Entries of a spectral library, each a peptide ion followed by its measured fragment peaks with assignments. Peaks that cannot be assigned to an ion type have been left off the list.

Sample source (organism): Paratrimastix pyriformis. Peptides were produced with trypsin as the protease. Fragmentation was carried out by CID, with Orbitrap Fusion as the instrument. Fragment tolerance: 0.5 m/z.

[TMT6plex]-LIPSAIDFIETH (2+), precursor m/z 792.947
257.06 220 y2
315.34 141 a1
343.18 118 b1
368.16 126 y3-H2O
456.30 911 b2
646.20 382 y5
711.41 131 b5
761.23 342 y6
783.79 999 p-H2O++
939.56 798 b7
1086.73 430 b8
1129.58 603 y10
1199.90 667 b9
1242.80 109 y11
1328.90 925 b10
1329.76 153 b10 M+1
1411.93 312 b11-H2O
1429.90 853 b11
1431.07 208 b11 M+1
Posterior probability: 99%

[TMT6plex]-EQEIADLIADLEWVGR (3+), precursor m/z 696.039
232.24 291 y2
517.36 371 y4
518.49 160 y4 M+1
571.31 890 b8++
646.41 144 y5
721.29 179 b11++
735.70 77 y13++
785.31 809 b12++
874.37 221 y7
875.46 155 y7 M+1
915.47 256 b6
928.11 999 b14++
956.54 152 b15++
1028.57 210 b7
1141.78 246 b8
Posterior probability: 99%

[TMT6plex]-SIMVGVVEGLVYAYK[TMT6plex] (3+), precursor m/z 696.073
376.26 359 y1
539.34 506 y2
540.23 49 y2 M+1
551.37 240 b9++
607.67 505 b10++
610.41 384 y3
657.34 999 b11++
738.93 430 b12++
773.47 518 y4
774.46 917 b13++
856.21 397 b14++
872.69 81 y5
Posterior probability: 99%

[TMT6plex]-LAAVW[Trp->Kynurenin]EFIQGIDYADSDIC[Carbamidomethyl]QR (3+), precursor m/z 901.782
414.19 198 b2
463.17 647 y3
576.21 136 y4
584.30 289 b4
585.20 102 b4 M+1
675.01 999 b10++
691.30 174 y5
770.95 251 y13++
774.45 91 b5
778.20 247 y6
788.86 94 b12++
870.81 775 b13++
875.50 125 a6 or y7-H2O
893.68 594 y7
964.38 418 y8
1064.77 207 b17++
1121.44 383 b18++
1127.59 146 y9
1163.84 338 b8
1242.59 511 y10
1243.48 213 y10 M+1
1265.57 127 b20++
1412.74 173 y12
1413.71 88 y12 M+1
Posterior probability: 90%

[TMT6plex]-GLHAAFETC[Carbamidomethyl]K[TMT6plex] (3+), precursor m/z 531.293
269.08 165 b3++ or y2++
304.80 295 b4++
340.31 602 b5++
376.29 478 y1
377.19 67 y1 M+1
413.91 264 b6++
478.25 877 b7++
525.30 999 p-H2O+++
536.24 62 y2
537.30 90 b3
608.58 262 b9++ or b4
637.33 542 y3
638.50 69 y3 M+1
679.29 173 b5
766.33 176 y4
913.37 138 y5
955.43 58 b7
Posterior probability: 99%